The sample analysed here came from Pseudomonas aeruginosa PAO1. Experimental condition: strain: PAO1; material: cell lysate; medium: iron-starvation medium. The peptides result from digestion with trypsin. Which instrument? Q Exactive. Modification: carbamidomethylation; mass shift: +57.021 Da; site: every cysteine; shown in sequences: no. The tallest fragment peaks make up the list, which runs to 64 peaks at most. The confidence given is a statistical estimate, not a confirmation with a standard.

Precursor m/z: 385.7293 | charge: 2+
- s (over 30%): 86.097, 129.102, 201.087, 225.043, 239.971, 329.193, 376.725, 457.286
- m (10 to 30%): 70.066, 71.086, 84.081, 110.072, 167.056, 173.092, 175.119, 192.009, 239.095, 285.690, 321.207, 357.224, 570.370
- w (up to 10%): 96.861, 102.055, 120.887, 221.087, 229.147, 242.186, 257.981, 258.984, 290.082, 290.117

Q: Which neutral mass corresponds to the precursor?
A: That works out to 769.444 Da: (m/z − 1.00728) × 2.

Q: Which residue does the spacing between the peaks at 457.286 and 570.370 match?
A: The difference is 113.084, which corresponds to leucine or isoleucine (L/I), residue mass 113.084.

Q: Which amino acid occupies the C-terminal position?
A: Arginine, symbol R.

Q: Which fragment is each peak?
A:
  175.12 y1
  329.19 y3
  457.29 y4
  229.15 y4++
  570.37 y5
  285.69 y5++
  321.21 y6++
  201.09 b2
  102.06 a1
  173.09 a2
  376.73 precursor-H2O++
  242.19 LK internal
  70.07 immonium P
  84.08 immonium K-NH3
  86.10 immonium L/I

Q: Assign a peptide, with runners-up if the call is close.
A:
1. EALKGPR	almost certain, 98%

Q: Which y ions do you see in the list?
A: y1, y3, y4, y5 and y6.

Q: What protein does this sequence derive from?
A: Nitronate monooxygenase (nmoA, Q9HWH9), residues 256 to 262.